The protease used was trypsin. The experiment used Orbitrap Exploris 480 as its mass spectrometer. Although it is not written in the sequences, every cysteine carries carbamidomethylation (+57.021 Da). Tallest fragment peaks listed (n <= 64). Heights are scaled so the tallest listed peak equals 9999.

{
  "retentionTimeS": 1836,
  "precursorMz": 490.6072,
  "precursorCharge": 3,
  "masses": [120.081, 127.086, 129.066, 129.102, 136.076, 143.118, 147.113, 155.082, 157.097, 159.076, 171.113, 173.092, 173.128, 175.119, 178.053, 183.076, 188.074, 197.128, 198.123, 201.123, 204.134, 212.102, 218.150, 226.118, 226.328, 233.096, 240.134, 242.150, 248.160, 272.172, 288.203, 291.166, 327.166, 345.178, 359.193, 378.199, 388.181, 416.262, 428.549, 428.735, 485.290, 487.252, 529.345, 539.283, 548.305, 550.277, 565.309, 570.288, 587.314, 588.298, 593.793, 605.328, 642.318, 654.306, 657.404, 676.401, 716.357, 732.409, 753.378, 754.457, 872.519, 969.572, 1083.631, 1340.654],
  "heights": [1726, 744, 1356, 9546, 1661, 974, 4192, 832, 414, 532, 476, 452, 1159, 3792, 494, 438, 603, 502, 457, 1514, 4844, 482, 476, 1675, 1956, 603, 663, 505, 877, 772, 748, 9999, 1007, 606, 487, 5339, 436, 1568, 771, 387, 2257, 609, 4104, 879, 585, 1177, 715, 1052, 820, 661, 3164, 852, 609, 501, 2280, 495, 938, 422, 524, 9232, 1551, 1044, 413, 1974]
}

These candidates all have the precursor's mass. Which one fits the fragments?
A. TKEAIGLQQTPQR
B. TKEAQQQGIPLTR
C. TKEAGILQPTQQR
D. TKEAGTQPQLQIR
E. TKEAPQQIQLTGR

TKEAGTQPQLQIR, listed as D.

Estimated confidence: firm
Peak identities: 754.457 is y6; 529.345 is y4; 175.119 is y1; 657.404 is y5; 416.262 is y3; 570.288 is b6-H2O; 327.166 is internal-TQP; 716.357 is b7; 288.203 is y2; 588.298 is b6; 487.252 is b5; 359.193 is b3